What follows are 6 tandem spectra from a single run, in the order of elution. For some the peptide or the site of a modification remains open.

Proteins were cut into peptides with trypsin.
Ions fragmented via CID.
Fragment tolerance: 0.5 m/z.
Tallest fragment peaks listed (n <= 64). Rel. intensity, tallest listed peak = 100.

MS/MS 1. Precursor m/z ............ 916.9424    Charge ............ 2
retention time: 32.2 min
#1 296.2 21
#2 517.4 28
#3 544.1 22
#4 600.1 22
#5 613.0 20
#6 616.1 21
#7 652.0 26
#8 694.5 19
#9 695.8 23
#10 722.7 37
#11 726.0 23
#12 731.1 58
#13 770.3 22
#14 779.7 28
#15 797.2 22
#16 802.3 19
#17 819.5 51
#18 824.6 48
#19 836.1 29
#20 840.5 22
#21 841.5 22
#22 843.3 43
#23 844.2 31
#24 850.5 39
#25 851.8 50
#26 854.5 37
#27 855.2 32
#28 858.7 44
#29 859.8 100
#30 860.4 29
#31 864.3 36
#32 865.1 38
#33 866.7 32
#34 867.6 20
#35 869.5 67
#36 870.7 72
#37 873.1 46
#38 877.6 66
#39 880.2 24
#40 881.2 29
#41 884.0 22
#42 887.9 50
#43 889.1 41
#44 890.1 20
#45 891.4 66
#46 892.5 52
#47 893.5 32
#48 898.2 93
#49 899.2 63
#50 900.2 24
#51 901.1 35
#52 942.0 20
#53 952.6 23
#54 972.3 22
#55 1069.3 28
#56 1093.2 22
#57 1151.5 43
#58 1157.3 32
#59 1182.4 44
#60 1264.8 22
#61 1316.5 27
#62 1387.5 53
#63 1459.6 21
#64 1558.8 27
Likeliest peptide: DQMAATEQDKTPLQ(deam)QK (prob. 65%) or DQMAATEQ(deam)DKTPLQQK (prob. 10%) or DQMAATEQDKTPLQQ(deam)K (prob. 10%)
These differ only in where the modification sits.
What each peak is under the best match:
#1 296.2 21 (none)
#2 517.4 28 (y4)
#3 544.1 22 (y9^2)
#4 600.1 22 (none)
#5 613.0 20 (none)
#6 616.1 21 (none)
#7 652.0 26 (none)
#8 694.5 19 (y12^2)
#9 695.8 23 (none)
#10 722.7 37 (none)
#11 726.0 23 (none)
#12 731.1 58 (none)
#13 770.3 22 (none)
#14 779.7 28 (none)
#15 797.2 22 (none)
#16 802.3 19 (none)
#17 819.5 51 (none)
#18 824.6 48 (none)
#19 836.1 29 (none)
#20 840.5 22 (none)
#21 841.5 22 (none)
#22 843.3 43 (y7)
#23 844.2 31 (none)
#24 850.5 39 (none)
#25 851.8 50 (none)
#26 854.5 37 (none)
#27 855.2 32 (none)
#28 858.7 44 (none)
#29 859.8 100 (y15^2)
#30 860.4 29 (none)
#31 864.3 36 (none)
#32 865.1 38 (none)
#33 866.7 32 (none)
#34 867.6 20 (none)
#35 869.5 67 (none)
#36 870.7 72 (none)
#37 873.1 46 (none)
#38 877.6 66 (none)
#39 880.2 24 (none)
#40 881.2 29 (none)
#41 884.0 22 (none)
#42 887.9 50 (none)
#43 889.1 41 (none)
#44 890.1 20 (none)
#45 891.4 66 (none)
#46 892.5 52 (none)
#47 893.5 32 (none)
#48 898.2 93 (none)
#49 899.2 63 (none)
#50 900.2 24 (none)
#51 901.1 35 (none)
#52 942.0 20 (none)
#53 952.6 23 (none)
#54 972.3 22 (b9-18)
#55 1069.3 28 (none)
#56 1093.2 22 (none)
#57 1151.5 43 (none)
#58 1157.3 32 (none)
#59 1182.4 44 (none)
#60 1264.8 22 (none)
#61 1316.5 27 (b12 or y11)
#62 1387.5 53 (y12)
#63 1459.6 21 (none)
#64 1558.8 27 (b14)

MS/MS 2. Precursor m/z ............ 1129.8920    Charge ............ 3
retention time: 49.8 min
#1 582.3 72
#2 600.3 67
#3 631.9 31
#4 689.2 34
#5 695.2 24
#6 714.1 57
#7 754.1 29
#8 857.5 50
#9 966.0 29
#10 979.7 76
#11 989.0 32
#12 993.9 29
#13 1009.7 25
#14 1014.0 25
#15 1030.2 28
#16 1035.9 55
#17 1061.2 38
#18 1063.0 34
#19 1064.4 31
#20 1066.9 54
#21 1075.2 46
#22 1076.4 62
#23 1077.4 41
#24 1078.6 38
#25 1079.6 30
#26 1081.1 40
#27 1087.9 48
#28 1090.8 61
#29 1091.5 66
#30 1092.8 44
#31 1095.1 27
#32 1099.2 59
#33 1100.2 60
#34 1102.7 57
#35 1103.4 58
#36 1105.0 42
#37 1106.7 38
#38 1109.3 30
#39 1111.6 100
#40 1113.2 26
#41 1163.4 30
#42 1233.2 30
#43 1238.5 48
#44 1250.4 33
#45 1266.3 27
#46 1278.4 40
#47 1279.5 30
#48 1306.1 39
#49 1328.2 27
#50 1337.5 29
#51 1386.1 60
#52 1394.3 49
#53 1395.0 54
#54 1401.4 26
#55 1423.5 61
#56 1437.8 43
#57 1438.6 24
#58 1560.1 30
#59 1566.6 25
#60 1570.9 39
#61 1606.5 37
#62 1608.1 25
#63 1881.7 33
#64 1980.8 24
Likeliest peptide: RLLGPQNAAAVFQAQNSDVQDSPQHNPEQAR at M+1 (prob. 85%)
What each peak is:
#1 582.3 72 (y10^2 or y5-18)
#2 600.3 67 (y5)
#3 631.9 31 (none)
#4 689.2 34 (none)
#5 695.2 24 (none)
#6 714.1 57 (y6)
#7 754.1 29 (none)
#8 857.5 50 (none)
#9 966.0 29 (none)
#10 979.7 76 (none)
#11 989.0 32 (none)
#12 993.9 29 (none)
#13 1009.7 25 (none)
#14 1014.0 25 (none)
#15 1030.2 28 (none)
#16 1035.9 55 (none)
#17 1061.2 38 (none)
#18 1063.0 34 (none)
#19 1064.4 31 (none)
#20 1066.9 54 (none)
#21 1075.2 46 (y19^2)
#22 1076.4 62 (y9)
#23 1077.4 41 (y9+i)
#24 1078.6 38 (none)
#25 1079.6 30 (none)
#26 1081.1 40 (none)
#27 1087.9 48 (none)
#28 1090.8 61 (none)
#29 1091.5 66 (b11)
#30 1092.8 44 (none)
#31 1095.1 27 (none)
#32 1099.2 59 (none)
#33 1100.2 60 (none)
#34 1102.7 57 (none)
#35 1103.4 58 (none)
#36 1105.0 42 (none)
#37 1106.7 38 (none)
#38 1109.3 30 (none)
#39 1111.6 100 (none)
#40 1113.2 26 (none)
#41 1163.4 30 (y10)
#42 1233.2 30 (y22^2)
#43 1238.5 48 (b12)
#44 1250.4 33 (none)
#45 1266.3 27 (none)
#46 1278.4 40 (y11)
#47 1279.5 30 (y11+i)
#48 1306.1 39 (none)
#49 1328.2 27 (b25-18^2)
#50 1337.5 29 (b25^2)
#51 1386.1 60 (none)
#52 1394.3 49 (b26^2)
#53 1395.0 54 (none)
#54 1401.4 26 (none)
#55 1423.5 61 (none)
#56 1437.8 43 (b14)
#57 1438.6 24 (none)
#58 1560.1 30 (none)
#59 1566.6 25 (none)
#60 1570.9 39 (none)
#61 1606.5 37 (b30^2)
#62 1608.1 25 (none)
#63 1881.7 33 (b18)
#64 1980.8 24 (b19)

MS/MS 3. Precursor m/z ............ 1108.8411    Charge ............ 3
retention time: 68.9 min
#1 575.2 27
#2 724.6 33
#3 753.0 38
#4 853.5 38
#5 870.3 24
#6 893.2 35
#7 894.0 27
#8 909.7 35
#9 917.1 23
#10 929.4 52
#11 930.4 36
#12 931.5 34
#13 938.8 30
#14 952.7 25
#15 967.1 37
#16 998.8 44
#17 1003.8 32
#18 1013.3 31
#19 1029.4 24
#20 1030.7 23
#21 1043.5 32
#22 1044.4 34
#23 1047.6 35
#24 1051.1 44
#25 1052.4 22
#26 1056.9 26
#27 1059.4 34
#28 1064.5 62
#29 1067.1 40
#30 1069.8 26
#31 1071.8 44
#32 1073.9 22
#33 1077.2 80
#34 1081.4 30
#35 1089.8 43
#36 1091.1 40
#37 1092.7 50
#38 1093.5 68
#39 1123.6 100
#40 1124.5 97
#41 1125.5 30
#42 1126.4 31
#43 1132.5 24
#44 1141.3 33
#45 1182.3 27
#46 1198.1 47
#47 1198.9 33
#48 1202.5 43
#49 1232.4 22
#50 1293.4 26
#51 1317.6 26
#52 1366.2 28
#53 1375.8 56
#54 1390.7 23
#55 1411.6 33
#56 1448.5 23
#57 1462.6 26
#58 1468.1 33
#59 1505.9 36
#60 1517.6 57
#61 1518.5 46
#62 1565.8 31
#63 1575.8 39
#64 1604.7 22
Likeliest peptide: DQDFPAHENQPLLLTSGC(cam)QENPQEWVDR at M+1 (prob. 90%)
What each peak is:
#1 575.2 27 (y4)
#2 724.6 33 (none)
#3 753.0 38 (none)
#4 853.5 38 (y14^2)
#5 870.3 24 (none)
#6 893.2 35 (none)
#7 894.0 27 (none)
#8 909.7 35 (y15^2)
#9 917.1 23 (none)
#10 929.4 52 (y7)
#11 930.4 36 (y7+i)
#12 931.5 34 (none)
#13 938.8 30 (none)
#14 952.7 25 (none)
#15 967.1 37 (none)
#16 998.8 44 (none)
#17 1003.8 32 (none)
#18 1013.3 31 (none)
#19 1029.4 24 (none)
#20 1030.7 23 (none)
#21 1043.5 32 (y8)
#22 1044.4 34 (none)
#23 1047.6 35 (none)
#24 1051.1 44 (none)
#25 1052.4 22 (none)
#26 1056.9 26 (none)
#27 1059.4 34 (none)
#28 1064.5 62 (none)
#29 1067.1 40 (none)
#30 1069.8 26 (none)
#31 1071.8 44 (y18^2)
#32 1073.9 22 (none)
#33 1077.2 80 (none)
#34 1081.4 30 (none)
#35 1089.8 43 (none)
#36 1091.1 40 (none)
#37 1092.7 50 (none)
#38 1093.5 68 (none)
#39 1123.6 100 (none)
#40 1124.5 97 (none)
#41 1125.5 30 (none)
#42 1126.4 31 (none)
#43 1132.5 24 (b20-17^2 or b20-18^2)
#44 1141.3 33 (b20^2)
#45 1182.3 27 (b10)
#46 1198.1 47 (b21^2)
#47 1198.9 33 (none)
#48 1202.5 43 (none)
#49 1232.4 22 (none)
#50 1293.4 26 (none)
#51 1317.6 26 (none)
#52 1366.2 28 (b24-18^2)
#53 1375.8 56 (none)
#54 1390.7 23 (none)
#55 1411.6 33 (none)
#56 1448.5 23 (none)
#57 1462.6 26 (none)
#58 1468.1 33 (b25^2)
#59 1505.9 36 (b13)
#60 1517.6 57 (y12)
#61 1518.5 46 (y12+i)
#62 1565.8 31 (none)
#63 1575.8 39 (none)
#64 1604.7 22 (y13 or y27^2)

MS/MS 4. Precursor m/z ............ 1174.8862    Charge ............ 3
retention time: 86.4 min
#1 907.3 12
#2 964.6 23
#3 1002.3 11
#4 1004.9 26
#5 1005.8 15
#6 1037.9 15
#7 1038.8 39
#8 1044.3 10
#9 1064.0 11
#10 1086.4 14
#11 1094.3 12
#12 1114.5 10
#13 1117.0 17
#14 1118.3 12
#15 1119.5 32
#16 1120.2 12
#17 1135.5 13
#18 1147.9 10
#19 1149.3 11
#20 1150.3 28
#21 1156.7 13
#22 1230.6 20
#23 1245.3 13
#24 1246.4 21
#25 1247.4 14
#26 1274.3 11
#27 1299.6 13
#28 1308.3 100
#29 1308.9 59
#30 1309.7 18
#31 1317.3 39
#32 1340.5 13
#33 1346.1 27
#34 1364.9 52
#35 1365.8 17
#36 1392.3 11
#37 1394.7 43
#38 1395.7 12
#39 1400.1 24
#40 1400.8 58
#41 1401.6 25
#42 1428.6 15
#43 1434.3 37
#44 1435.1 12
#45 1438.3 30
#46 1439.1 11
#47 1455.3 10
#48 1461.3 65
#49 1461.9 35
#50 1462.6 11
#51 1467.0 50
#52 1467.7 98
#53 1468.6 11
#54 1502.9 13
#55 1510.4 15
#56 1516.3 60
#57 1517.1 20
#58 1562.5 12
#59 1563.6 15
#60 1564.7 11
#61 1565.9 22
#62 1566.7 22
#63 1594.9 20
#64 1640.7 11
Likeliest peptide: IEFEQFLPMM(ox)QAISNNKDQGGYEDFVEGLR at M+1 (prob. 50%) or IEFEQFLPM(ox)MQAISNNKDQGGYEDFVEGLR at M+1 (prob. 20%)
These differ only in where the modification sits.
What each peak is under the best match:
#1 907.3 12 (b7)
#2 964.6 23 (y8 or y17^2)
#3 1002.3 11 (none)
#4 1004.9 26 (none)
#5 1005.8 15 (none)
#6 1037.9 15 (none)
#7 1038.8 39 (none)
#8 1044.3 10 (none)
#9 1064.0 11 (none)
#10 1086.4 14 (none)
#11 1094.3 12 (none)
#12 1114.5 10 (none)
#13 1117.0 17 (none)
#14 1118.3 12 (none)
#15 1119.5 32 (none)
#16 1120.2 12 (none)
#17 1135.5 13 (b9)
#18 1147.9 10 (none)
#19 1149.3 11 (none)
#20 1150.3 28 (none)
#21 1156.7 13 (none)
#22 1230.6 20 (none)
#23 1245.3 13 (none)
#24 1246.4 21 (none)
#25 1247.4 14 (none)
#26 1274.3 11 (none)
#27 1299.6 13 (none)
#28 1308.3 100 (y23^2)
#29 1308.9 59 (none)
#30 1309.7 18 (none)
#31 1317.3 39 (none)
#32 1340.5 13 (none)
#33 1346.1 27 (none)
#34 1364.9 52 (y24^2)
#35 1365.8 17 (none)
#36 1392.3 11 (none)
#37 1394.7 43 (none)
#38 1395.7 12 (none)
#39 1400.1 24 (none)
#40 1400.8 58 (none)
#41 1401.6 25 (none)
#42 1428.6 15 (none)
#43 1434.3 37 (none)
#44 1435.1 12 (none)
#45 1438.3 30 (y25^2)
#46 1439.1 11 (none)
#47 1455.3 10 (none)
#48 1461.3 65 (none)
#49 1461.9 35 (none)
#50 1462.6 11 (none)
#51 1467.0 50 (none)
#52 1467.7 98 (none)
#53 1468.6 11 (none)
#54 1502.9 13 (none)
#55 1510.4 15 (none)
#56 1516.3 60 (none)
#57 1517.1 20 (none)
#58 1562.5 12 (none)
#59 1563.6 15 (none)
#60 1564.7 11 (none)
#61 1565.9 22 (none)
#62 1566.7 22 (none)
#63 1594.9 20 (none)
#64 1640.7 11 (none)

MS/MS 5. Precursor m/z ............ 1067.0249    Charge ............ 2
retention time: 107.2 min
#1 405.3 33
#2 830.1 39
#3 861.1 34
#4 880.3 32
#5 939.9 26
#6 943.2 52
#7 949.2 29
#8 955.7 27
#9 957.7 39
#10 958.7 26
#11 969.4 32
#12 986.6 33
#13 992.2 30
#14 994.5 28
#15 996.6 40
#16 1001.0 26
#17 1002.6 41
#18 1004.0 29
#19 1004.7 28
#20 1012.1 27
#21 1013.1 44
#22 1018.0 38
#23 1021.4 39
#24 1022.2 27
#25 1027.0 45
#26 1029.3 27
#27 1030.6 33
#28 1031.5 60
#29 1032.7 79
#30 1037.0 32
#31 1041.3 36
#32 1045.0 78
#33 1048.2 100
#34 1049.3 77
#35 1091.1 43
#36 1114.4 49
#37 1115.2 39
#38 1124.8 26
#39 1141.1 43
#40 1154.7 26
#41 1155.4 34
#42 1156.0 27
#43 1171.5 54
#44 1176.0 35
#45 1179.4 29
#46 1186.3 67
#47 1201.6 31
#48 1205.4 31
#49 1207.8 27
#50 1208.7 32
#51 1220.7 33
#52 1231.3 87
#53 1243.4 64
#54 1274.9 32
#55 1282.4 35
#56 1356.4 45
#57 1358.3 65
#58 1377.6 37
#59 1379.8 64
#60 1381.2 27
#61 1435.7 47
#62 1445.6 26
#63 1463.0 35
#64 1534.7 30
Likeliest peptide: IEAFVSEIESFFNTIEEK at M+1 (prob. 70%)
What each peak is:
#1 405.3 33 (none)
#2 830.1 39 (none)
#3 861.1 34 (none)
#4 880.3 32 (y7)
#5 939.9 26 (none)
#6 943.2 52 (none)
#7 949.2 29 (none)
#8 955.7 27 (none)
#9 957.7 39 (none)
#10 958.7 26 (none)
#11 969.4 32 (none)
#12 986.6 33 (none)
#13 992.2 30 (none)
#14 994.5 28 (none)
#15 996.6 40 (none)
#16 1001.0 26 (y17-18^2)
#17 1002.6 41 (none)
#18 1004.0 29 (none)
#19 1004.7 28 (none)
#20 1012.1 27 (none)
#21 1013.1 44 (none)
#22 1018.0 38 (none)
#23 1021.4 39 (none)
#24 1022.2 27 (none)
#25 1027.0 45 (none)
#26 1029.3 27 (none)
#27 1030.6 33 (none)
#28 1031.5 60 (none)
#29 1032.7 79 (none)
#30 1037.0 32 (none)
#31 1041.3 36 (none)
#32 1045.0 78 (none)
#33 1048.2 100 (none)
#34 1049.3 77 (none)
#35 1091.1 43 (none)
#36 1114.4 49 (y9)
#37 1115.2 39 (none)
#38 1124.8 26 (none)
#39 1141.1 43 (none)
#40 1154.7 26 (none)
#41 1155.4 34 (none)
#42 1156.0 27 (none)
#43 1171.5 54 (none)
#44 1176.0 35 (none)
#45 1179.4 29 (none)
#46 1186.3 67 (none)
#47 1201.6 31 (none)
#48 1205.4 31 (none)
#49 1207.8 27 (none)
#50 1208.7 32 (none)
#51 1220.7 33 (none)
#52 1231.3 87 (none)
#53 1243.4 64 (y10)
#54 1274.9 32 (none)
#55 1282.4 35 (none)
#56 1356.4 45 (y11)
#57 1358.3 65 (none)
#58 1377.6 37 (none)
#59 1379.8 64 (none)
#60 1381.2 27 (none)
#61 1435.7 47 (none)
#62 1445.6 26 (none)
#63 1463.0 35 (none)
#64 1534.7 30 (none)

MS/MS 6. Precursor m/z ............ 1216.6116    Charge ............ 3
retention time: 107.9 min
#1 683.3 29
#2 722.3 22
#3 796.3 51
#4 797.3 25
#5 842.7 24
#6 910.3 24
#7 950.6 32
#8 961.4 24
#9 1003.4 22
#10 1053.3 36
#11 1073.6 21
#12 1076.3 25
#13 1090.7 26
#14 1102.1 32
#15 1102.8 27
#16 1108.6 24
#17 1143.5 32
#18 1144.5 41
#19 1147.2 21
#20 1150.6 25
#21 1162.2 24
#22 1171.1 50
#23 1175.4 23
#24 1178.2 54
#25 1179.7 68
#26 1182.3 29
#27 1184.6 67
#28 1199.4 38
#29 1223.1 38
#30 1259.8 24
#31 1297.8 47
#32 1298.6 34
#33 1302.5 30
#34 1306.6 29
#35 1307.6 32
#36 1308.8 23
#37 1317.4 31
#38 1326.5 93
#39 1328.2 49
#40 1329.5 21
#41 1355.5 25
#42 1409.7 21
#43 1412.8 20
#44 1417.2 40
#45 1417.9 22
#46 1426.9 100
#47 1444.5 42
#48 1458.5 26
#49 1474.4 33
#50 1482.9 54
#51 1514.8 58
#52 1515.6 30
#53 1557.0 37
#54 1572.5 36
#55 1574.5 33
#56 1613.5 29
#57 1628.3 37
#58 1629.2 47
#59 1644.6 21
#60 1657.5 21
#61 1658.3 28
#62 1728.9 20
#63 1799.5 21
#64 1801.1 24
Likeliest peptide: KPPTFGDASVIALELLNSGYEFDEGSIIFNQFK at M+1 (prob. 35%) or KPPTFGDASVIALELLN(deam)SGYEFDEGSIIFNQFK (prob. 30%)
Deamidation and a 13C precursor both add about 1 Da.
What each peak is under the best match:
#1 683.3 29 (y5)
#2 722.3 22 (none)
#3 796.3 51 (y6)
#4 797.3 25 (y6+i)
#5 842.7 24 (none)
#6 910.3 24 (none)
#7 950.6 32 (none)
#8 961.4 24 (none)
#9 1003.4 22 (none)
#10 1053.3 36 (y9)
#11 1073.6 21 (none)
#12 1076.3 25 (none)
#13 1090.7 26 (none)
#14 1102.1 32 (b21^2)
#15 1102.8 27 (none)
#16 1108.6 24 (none)
#17 1143.5 32 (none)
#18 1144.5 41 (none)
#19 1147.2 21 (none)
#20 1150.6 25 (none)
#21 1162.2 24 (none)
#22 1171.1 50 (none)
#23 1175.4 23 (y20^2 or b22^2)
#24 1178.2 54 (none)
#25 1179.7 68 (none)
#26 1182.3 29 (none)
#27 1184.6 67 (b12)
#28 1199.4 38 (none)
#29 1223.1 38 (none)
#30 1259.8 24 (none)
#31 1297.8 47 (none)
#32 1298.6 34 (none)
#33 1302.5 30 (none)
#34 1306.6 29 (none)
#35 1307.6 32 (none)
#36 1308.8 23 (none)
#37 1317.4 31 (none)
#38 1326.5 93 (b25^2)
#39 1328.2 49 (none)
#40 1329.5 21 (none)
#41 1355.5 25 (none)
#42 1409.7 21 (b14-17)
#43 1412.8 20 (none)
#44 1417.2 40 (y25^2)
#45 1417.9 22 (none)
#46 1426.9 100 (none)
#47 1444.5 42 (y12)
#48 1458.5 26 (none)
#49 1474.4 33 (none)
#50 1482.9 54 (b28^2)
#51 1514.8 58 (none)
#52 1515.6 30 (none)
#53 1557.0 37 (none)
#54 1572.5 36 (none)
#55 1574.5 33 (none)
#56 1613.5 29 (b30^2)
#57 1628.3 37 (none)
#58 1629.2 47 (none)
#59 1644.6 21 (none)
#60 1657.5 21 (none)
#61 1658.3 28 (none)
#62 1728.9 20 (none)
#63 1799.5 21 (none)
#64 1801.1 24 (none)